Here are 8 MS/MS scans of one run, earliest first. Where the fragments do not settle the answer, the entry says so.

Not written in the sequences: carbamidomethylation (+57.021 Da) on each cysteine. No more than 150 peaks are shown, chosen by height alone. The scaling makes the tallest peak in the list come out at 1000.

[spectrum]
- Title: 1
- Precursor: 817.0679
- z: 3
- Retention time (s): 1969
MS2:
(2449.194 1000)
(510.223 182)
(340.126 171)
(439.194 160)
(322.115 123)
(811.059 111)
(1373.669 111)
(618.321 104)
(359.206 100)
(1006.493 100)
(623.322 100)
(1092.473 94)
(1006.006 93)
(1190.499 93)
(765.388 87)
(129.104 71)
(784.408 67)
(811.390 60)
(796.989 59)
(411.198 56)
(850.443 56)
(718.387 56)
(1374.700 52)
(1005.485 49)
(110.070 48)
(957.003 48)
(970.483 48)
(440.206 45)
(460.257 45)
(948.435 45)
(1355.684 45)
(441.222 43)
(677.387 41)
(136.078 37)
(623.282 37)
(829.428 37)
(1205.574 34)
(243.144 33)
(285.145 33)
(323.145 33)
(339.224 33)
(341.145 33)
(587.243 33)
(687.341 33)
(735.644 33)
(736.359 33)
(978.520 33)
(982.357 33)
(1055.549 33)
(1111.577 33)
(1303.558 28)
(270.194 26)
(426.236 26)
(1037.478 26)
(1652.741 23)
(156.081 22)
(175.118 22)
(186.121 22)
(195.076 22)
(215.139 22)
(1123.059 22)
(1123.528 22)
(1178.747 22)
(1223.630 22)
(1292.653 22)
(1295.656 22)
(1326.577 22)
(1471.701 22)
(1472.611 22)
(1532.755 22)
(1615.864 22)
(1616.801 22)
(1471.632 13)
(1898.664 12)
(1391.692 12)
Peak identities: 175.118 [y1], 359.206 [y3], 460.257 [y4], 618.321 [y6], 765.388 [y7], 1190.499 [y11], 1303.558 [y12], 1471.632 [y14], 970.483 [y18 2+], 1006.006 [y19 2+], 1055.549 [y20 2+], 340.126 [b3], 439.194 [b4], 510.223 [b5], 623.322 [b6], 850.443 [b8], 978.520 [b9], 948.435 [y9-H3PO4], 1005.485 [y10-H3PO4], 587.243 [y11-NH3 2+], 1205.574 [y12-H3PO4], 1373.669 [y14-H3PO4], 687.341 [y14-H3PO4 2+], 957.003 [y19-H3PO4 2+], 322.115 [b3-H2O], 718.387 [b7-H2O], 1037.478 [b20-NH3 2+], 411.198 [a4], 784.408 [parent-H3PO4 3+], 811.059 [parent-H2O 3+], 2449.194 [parent], 243.144 [int NK], 426.236 [int PAISG], 110.070 [H immonium], 811.390 [parent-H2O 3+ iso1]
Hits:
* SDHVAILNKPAISGNS(ph)FSATPSR [good, 90%]
* SDHVAILNKPAIS(ph)GNSFSATPSR [speculative, 10%]
Formula: C102H166N31O37P
Residues the ladder does not order: S1-H3, L7-N8, P10-A11, S13-S16, S18-A19, P21-S22

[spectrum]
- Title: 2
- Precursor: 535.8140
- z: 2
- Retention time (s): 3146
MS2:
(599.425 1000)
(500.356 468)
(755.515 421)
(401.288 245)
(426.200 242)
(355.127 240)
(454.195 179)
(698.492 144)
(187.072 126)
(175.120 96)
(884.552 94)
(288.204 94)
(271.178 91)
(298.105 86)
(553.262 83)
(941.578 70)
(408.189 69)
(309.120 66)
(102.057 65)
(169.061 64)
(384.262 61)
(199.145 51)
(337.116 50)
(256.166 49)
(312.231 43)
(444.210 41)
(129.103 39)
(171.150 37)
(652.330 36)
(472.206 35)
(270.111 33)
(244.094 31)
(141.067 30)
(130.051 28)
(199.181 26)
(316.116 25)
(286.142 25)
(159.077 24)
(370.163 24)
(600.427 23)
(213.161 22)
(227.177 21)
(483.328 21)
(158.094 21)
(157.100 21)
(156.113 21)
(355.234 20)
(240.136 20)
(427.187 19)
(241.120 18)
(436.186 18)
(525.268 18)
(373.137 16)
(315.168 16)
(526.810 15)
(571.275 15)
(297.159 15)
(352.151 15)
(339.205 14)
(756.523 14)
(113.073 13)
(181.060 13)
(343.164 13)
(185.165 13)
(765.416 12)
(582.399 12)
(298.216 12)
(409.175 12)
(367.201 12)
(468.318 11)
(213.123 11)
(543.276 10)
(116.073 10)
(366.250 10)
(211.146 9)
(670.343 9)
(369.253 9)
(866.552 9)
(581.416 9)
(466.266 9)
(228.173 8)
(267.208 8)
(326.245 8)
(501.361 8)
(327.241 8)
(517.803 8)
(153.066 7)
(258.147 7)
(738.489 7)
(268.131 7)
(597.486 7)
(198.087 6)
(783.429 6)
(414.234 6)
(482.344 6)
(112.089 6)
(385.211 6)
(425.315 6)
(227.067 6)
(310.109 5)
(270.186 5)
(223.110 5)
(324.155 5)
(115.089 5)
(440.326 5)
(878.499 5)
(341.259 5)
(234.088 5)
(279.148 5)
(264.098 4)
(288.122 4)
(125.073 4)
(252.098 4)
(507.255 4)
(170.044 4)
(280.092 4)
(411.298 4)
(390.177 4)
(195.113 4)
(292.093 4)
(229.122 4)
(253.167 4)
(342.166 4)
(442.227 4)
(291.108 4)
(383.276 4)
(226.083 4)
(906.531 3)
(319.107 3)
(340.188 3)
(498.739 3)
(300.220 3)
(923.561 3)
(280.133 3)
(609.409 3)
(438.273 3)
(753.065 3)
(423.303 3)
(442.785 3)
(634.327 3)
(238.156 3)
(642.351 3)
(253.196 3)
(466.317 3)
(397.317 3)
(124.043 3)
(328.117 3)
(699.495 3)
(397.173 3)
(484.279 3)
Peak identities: 175.120 [y1], 288.204 [y2], 401.288 [y3], 500.356 [y4], 599.425 [y5], 300.220 [y5 2+], 698.492 [y6], 755.515 [y7], 884.552 [y8], 442.785 [y8 2+], 941.578 [y9], 187.072 [b2], 316.116 [b3], 373.137 [b4], 472.206 [b5], 571.275 [b6], 670.343 [b7], 783.429 [b8], 158.094 [y1-NH3], 271.178 [y2-NH3], 383.276 [y3-H2O], 384.262 [y3-NH3], 482.344 [y4-H2O], 483.328 [y4-NH3], 582.399 [y5-NH3], 738.489 [y7-NH3], 866.552 [y8-H2O], 923.561 [y9-H2O], 169.061 [b2-H2O], 298.105 [b3-H2O], 355.127 [b4-H2O], 454.195 [b5-H2O], 553.262 [b6-H2O], 652.330 [b7-H2O], 765.416 [b8-H2O], 878.499 [b9-H2O], 102.057 [a1], 159.077 [a2], 288.122 [a3], 444.210 [a5], 543.276 [a6], 642.351 [a7], 526.810 [parent-H2O 2+], 171.150 [int VV-CO], 185.165 [int VL-CO], 199.145 [int VV], 199.181 [int LL-CO], 213.161 [int VL], 226.083 [int GEG-H2O], 227.177 [int LL], 244.094 [int GEG], 256.166 [int GVV], 268.131 [int EGV-H2O], 286.142 [int EGV], 298.216 [int VVV], 312.231 [int VVL], 326.245 [int VLL], 343.164 [int GEGV], 355.234 [int GVVV], 385.211 [int EGVV], 411.298 [int VVVL], 425.315 [int VVLL], 112.089 [R-NH3 immonium], 501.361 [y4 iso1], 600.427 [y5 iso1], 699.495 [y6 iso1], 756.523 [y7 iso1]
Hits:
* EGEGVVVLLR [firm, 99%]
Formula: C47H83N13O15
Residues the ladder does not order: none

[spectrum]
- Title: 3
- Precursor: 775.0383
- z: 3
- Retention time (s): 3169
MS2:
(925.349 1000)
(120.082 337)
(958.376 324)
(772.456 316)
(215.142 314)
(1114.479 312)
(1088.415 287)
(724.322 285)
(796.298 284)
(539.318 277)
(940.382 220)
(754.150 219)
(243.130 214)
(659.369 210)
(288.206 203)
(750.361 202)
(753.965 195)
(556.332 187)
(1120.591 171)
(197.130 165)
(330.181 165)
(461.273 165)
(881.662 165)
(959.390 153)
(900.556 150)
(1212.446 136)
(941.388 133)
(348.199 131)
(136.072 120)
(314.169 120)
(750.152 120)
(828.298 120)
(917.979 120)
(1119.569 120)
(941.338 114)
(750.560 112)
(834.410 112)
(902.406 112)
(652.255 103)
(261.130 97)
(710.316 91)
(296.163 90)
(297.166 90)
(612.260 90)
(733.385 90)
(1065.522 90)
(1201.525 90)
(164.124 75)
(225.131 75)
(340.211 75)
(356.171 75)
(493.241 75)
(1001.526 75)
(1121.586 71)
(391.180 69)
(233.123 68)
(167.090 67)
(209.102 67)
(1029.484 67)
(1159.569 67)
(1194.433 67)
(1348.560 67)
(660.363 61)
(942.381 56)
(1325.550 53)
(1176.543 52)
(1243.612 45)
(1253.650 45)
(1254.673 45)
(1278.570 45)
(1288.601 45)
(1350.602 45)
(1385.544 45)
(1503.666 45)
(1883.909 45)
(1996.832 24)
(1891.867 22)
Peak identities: 288.206 [y2], 659.369 [y5], 772.456 [y6], 900.556 [y7], 556.332 [y9 2+], 917.979 [y15 2+], 1212.446 [b10], 902.406 [b8-H3PO4], 1114.479 [b10-H3PO4], 1194.433 [b10-H2O], 1325.550 [b12-H3PO4]
Hits:
* GSYT(ph)PREEPDPNKLEIELR [fair, 65%]
* GS(ph)YTPREEPDPNKLEIELR [speculative, 20%]

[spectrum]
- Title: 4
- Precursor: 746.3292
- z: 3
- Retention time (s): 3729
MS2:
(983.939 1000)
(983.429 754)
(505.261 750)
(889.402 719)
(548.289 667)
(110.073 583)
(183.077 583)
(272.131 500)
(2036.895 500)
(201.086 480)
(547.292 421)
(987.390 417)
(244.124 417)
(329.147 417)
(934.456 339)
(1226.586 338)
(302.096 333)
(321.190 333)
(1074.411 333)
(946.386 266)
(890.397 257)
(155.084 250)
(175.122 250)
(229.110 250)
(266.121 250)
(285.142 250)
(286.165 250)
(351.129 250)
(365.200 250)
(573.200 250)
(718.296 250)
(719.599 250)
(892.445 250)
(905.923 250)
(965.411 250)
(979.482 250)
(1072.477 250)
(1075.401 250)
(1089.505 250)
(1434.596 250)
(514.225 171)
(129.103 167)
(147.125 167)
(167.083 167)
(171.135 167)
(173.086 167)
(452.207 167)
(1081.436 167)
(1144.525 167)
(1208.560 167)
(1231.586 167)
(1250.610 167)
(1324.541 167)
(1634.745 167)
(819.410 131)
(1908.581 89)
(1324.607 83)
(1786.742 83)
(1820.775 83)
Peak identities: 505.261 [y5], 987.390 [y9], 1074.411 [y10], 1324.541 [y12], 983.429 [y18 2+], 2036.895 [y19], 201.086 [b2], 329.147 [b4], 1250.610 [b12], 129.103 [y1-H2O], 889.402 [y9-H3PO4], 1089.505 [y11-H3PO4], 1226.586 [y12-H3PO4], 1434.596 [y13-H2O], 718.296 [y13-NH3 2+], 905.923 [y17-H3PO4 2+], 934.456 [y18-H3PO4 2+], 183.077 [b2-H2O], 1634.745 [b16-H3PO4], 244.124 [a3], 110.073 [H immonium]
Hits:
* (ac)-SAAGEDIVQHLSSNS(ph)NPSSSK [fair, 80%]
* (ac)-SAAGEDIVQHLSS(ph)NSNPSSSK [speculative, 5%]
* anything else [speculative, 15%]

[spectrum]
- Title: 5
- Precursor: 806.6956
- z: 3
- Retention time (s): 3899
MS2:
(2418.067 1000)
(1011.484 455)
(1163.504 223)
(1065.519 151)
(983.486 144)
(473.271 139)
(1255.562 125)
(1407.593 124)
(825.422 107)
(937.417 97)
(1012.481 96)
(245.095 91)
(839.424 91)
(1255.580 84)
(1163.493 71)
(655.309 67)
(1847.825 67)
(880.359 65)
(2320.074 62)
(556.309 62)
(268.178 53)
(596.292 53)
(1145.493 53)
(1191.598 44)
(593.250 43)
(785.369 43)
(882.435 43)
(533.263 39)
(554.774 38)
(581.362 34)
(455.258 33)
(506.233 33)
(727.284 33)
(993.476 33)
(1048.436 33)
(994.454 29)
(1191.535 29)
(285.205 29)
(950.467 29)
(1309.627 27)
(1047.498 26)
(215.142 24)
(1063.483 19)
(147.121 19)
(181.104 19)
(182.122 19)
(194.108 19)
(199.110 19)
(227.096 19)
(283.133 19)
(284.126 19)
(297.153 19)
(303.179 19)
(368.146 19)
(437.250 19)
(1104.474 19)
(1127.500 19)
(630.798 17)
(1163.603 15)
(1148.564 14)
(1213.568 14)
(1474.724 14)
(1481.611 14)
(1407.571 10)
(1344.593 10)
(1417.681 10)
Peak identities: 473.271 [y4], 937.417 [y8], 1163.493 [y10], 1407.593 [y12], 1145.493 [y20 2+], 285.205 [b2], 581.362 [b5], 825.422 [b7], 882.435 [b8], 1011.484 [b9], 554.774 [b10 2+], 1255.580 [b11], 455.258 [y4-H2O], 556.309 [y5-H3PO4], 839.424 [y8-H3PO4], 1048.436 [y9-H2O], 1065.519 [y10-H3PO4], 533.263 [y10-H3PO4 2+], 1309.627 [y12-H3PO4], 655.309 [y12-H3PO4 2+], 268.178 [b2-NH3], 993.476 [b9-H2O], 994.454 [b9-NH3], 1417.681 [b13-CH4SO], 1847.825 [b17-H3PO4], 1127.500 [b20-H2O 2+], 2418.067 [parent], 199.110 [int PT], 245.095 [int PM(ox)], 284.126 [int GEP], 1012.481 [b9 iso1]
Hits:
* KRPAQEDGEPM(ox)PEGPET(ph)PTQK [firm, 99%]
Formula: C97H157N28O40PS
Residues the ladder does not order: P3-Q5, E6-D7, P12-E13, G14-T17, P18-K21

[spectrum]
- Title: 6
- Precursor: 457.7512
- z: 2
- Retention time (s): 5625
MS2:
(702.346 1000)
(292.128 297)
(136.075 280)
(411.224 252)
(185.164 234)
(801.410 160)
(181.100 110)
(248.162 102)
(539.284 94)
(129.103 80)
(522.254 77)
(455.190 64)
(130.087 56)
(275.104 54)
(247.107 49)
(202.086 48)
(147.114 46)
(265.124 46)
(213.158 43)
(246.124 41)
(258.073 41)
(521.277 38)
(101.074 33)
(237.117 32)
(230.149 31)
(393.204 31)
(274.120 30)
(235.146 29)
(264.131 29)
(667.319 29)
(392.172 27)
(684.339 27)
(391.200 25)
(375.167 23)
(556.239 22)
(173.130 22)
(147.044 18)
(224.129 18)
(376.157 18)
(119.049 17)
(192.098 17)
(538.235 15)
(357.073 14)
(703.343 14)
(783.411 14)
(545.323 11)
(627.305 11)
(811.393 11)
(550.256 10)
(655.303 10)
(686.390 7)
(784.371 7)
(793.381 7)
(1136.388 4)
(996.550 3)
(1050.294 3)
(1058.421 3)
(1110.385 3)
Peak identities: 147.114 [y1], 248.162 [y2], 411.224 [y3], 539.284 [y4], 702.346 [y5], 801.410 [y6], 213.158 [b2], 129.103 [y1-H2O], 130.087 [y1-NH3], 230.149 [y2-H2O], 521.277 [y4-H2O], 522.254 [y4-NH3], 684.339 [y5-H2O], 783.411 [y6-H2O], 185.164 [a2], 292.128 [int YQ], 391.200 [int VYQ], 455.190 [int YQY], 556.239 [int YQYT], 136.075 [Y immonium], 703.343 [y5 iso1]
Hits:
* LVYQYTK [firm, 99%]
Formula: C44H67N9O12
Residues the ladder does not order: none

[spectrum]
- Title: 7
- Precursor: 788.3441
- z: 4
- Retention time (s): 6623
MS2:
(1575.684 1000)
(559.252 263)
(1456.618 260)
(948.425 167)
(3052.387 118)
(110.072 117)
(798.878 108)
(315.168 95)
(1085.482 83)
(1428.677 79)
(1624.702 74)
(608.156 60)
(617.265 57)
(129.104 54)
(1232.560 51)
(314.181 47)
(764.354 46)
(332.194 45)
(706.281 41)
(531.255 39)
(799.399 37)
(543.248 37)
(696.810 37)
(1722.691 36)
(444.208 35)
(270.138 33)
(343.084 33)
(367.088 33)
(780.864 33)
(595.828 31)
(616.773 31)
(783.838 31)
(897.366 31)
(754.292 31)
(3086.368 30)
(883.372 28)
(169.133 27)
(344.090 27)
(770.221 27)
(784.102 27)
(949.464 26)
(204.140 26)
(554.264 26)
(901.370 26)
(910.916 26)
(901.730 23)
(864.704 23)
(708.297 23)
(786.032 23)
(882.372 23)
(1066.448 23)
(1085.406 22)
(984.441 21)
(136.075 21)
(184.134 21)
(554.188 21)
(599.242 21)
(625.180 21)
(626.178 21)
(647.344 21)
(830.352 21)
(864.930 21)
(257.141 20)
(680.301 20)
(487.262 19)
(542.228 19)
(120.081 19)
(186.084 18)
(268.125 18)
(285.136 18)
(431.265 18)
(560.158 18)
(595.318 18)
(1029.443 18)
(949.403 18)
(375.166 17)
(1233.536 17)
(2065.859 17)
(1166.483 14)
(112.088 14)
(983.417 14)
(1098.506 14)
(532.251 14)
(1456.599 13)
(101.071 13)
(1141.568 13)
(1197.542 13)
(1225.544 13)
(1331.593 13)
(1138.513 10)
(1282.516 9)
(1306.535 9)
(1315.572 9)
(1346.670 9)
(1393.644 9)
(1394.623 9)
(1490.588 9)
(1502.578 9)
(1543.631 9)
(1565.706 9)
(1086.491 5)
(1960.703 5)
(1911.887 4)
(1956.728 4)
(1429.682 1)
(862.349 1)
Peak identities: 332.194 [y3], 431.265 [y4], 647.344 [y6], 948.425 [y9], 1085.482 [y10], 543.248 [y10 2+], 1232.560 [y11], 616.773 [y11 2+], 1428.677 [y13], 798.878 [y15 2+], 882.372 [y16 2+], 864.704 [y23 3+], 559.252 [b5], 706.281 [b6], 1722.691 [b15], 2065.859 [b18], 314.181 [y3-H2O], 315.168 [y3-NH3], 542.228 [b5-NH3], 883.372 [b8-NH3], 1456.618 [b13-H3PO4], 1490.588 [b13-CH4SO], 1624.702 [b15-H3PO4], 901.370 [b16-H2O 2+], 910.916 [b17-H3PO4 2+], 984.441 [b18-H3PO4 2+], 531.255 [a5], 783.838 [parent-H2O 4+], 1575.684 [parent 2+], 257.141 [int FH-CO], 285.136 [int FH], 444.208 [int DTVQ], 101.071 [Q immonium], 110.072 [H immonium], 112.088 [R-NH3 immonium], 120.081 [F immonium], 1086.491 [y10 iso1], 1429.682 [y13 iso1]
Hits:
* RSAEDM(ox)PPRDSES(ph)PAPVFHGEDDTVQGK [fair, 80%]
* RSAEDM(ox)PPRDS(ph)ESPAPVFHGEDDTVQGK [speculative, 10%]

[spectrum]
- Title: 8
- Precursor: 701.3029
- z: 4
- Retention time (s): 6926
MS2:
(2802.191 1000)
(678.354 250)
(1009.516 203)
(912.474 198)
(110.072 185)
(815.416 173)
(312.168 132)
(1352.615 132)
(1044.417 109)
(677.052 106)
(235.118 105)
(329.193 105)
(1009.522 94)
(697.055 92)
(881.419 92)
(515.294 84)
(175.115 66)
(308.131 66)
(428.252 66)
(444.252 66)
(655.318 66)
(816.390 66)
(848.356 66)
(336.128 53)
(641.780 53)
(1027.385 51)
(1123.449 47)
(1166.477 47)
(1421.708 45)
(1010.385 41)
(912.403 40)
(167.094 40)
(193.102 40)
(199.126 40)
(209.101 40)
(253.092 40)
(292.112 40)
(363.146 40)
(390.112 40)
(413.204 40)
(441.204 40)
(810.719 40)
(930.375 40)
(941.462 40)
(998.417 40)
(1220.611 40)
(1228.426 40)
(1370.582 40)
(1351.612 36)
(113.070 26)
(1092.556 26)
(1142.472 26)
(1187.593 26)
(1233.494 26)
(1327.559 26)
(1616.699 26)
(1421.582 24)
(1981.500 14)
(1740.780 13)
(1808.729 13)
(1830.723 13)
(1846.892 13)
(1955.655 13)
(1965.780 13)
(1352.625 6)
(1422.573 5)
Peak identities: 329.193 [y3], 515.294 [y5], 678.354 [y6], 815.416 [y7], 912.474 [y8], 1009.522 [y9], 390.112 [b3], 1044.417 [b9], 312.168 [y3-NH3], 1092.556 [y10-H3PO4], 1220.611 [y11-H3PO4], 1740.780 [y15-H2O], 1027.385 [b9-NH3], 848.356 [b15-H3PO4 2+], 2802.191 [parent], 110.072 [H immonium]
Hits:
* NCDQSRPADHTAMQT(ph)PPHYSVPGR [good, 85%]
* anything else [speculative, 15%]
Formula: C112H173N38O41PS2
Residues the ladder does not order: N1-D3, Q4-D9, H10-T15, S20-V21, P22-R24

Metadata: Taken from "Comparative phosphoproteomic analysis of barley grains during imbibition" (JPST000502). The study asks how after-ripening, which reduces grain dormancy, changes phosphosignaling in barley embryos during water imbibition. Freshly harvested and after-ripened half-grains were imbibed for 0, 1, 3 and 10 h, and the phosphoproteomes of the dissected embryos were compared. Sample details: organism: Hordeum vulgare; strain: Golden Promise; material: embryo; extract: phosphopeptide enrichment (HAMMOC, titania). Digested with trypsin. Mass spectrometer used: TripleTOF 5600.